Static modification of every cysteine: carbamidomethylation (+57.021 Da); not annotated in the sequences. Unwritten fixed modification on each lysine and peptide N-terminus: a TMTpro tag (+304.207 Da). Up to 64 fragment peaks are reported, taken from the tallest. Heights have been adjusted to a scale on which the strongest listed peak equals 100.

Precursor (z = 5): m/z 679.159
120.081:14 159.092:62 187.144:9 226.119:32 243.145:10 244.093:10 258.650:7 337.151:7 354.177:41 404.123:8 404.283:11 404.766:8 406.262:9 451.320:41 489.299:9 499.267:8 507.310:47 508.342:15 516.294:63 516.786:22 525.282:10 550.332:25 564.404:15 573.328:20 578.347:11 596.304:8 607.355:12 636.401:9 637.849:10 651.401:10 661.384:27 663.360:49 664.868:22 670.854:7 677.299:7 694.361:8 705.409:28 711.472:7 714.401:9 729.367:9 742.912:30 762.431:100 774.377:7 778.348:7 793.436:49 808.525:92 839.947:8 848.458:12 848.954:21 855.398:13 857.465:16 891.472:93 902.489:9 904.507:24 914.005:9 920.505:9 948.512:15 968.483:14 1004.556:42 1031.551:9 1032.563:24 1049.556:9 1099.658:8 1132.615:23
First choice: TTPTGWTLDQCIQTGVDNPGHPFIK (confidence 99%)
PTMs: only the fixed ones
Chemical formula: C139[13C]14H237N35[15N]4O45S
Monoisotopic mass: 3390.7528 Da
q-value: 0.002
Protein: Creatine kinase U-type, mitochondrial (Ckmt1, P30275)
Measured neutral mass: 3390.759 Da
Stretches of unproven order: P3-T4, L8-C11, P19-H21
Annotated peaks:
762.431  b5
808.525  y4
159.092  immonium W
793.436  y12++
507.310  b2
451.320  y1
742.912  y11++
705.409  b4
550.332  y7++
664.868  y9++
848.954  y13-NH3++
857.465  y13++
948.512  b6
564.404  y2
120.081  immonium F
607.355  y8++
848.458  y13-H2O++
244.093  int(DQ)
714.401  y10++
1049.556  b7
914.005  y14++
1031.551  b7-H2O
406.262  b1
489.299  b2-H2O
404.766  y4++
404.123  int(DQC)
1099.658  y7
711.472  y3

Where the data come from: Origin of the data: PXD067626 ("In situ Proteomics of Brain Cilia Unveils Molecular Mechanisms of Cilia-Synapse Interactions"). The sample was obtained from Mus musculus. Conditions of this sample: extract: streptavidin-enriched biotinylated proteins; fraction: fraction 9. For digestion, trypsin was used. MS2 fragmentation method: HCD.